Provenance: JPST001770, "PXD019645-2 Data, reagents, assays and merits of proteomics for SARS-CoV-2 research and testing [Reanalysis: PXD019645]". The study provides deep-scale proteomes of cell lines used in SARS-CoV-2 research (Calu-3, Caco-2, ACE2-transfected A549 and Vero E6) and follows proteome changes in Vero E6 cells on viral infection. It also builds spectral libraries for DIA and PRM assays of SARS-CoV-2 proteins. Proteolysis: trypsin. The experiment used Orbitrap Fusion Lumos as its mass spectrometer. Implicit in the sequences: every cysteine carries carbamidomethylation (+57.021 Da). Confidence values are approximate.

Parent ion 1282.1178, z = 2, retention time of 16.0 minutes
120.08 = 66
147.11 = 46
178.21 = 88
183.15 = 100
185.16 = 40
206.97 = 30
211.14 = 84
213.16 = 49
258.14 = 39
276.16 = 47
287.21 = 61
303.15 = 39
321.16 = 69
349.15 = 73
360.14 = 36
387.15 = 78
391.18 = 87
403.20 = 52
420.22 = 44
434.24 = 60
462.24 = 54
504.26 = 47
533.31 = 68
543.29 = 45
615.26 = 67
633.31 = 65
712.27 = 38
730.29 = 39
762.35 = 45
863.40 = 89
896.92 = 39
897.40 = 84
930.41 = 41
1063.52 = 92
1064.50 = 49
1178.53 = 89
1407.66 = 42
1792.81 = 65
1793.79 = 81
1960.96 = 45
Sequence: LVGSGFPLPSSDLDDSLTEEIDEK
Estimated probability: 0.90
Theoretical neutral mass: 2562.2225 Da
Bond coverage: 11 of 23
Order not shown by the fragments: L1-V2, G3-L8, P9-D14, S16-L17
Peak identities: 120.08 imm F; 147.11 y1; 183.15 internal-PL-CO; 185.16 a2; 211.14 internal-PL; 213.16 b2; 258.14 y2-H2O; 276.16 y2; 349.15 internal-GSGF; 360.14 internal-TEE; 387.15 internal-PSSD; 391.18 y3; 504.26 y4; 543.29 b6-H2O; 615.26 internal-PSSDLD; 633.31 y5; 762.35 y6; 863.40 y7; 896.92 y16 2+; 1063.52 y9; 1178.53 y10; 1792.81 y16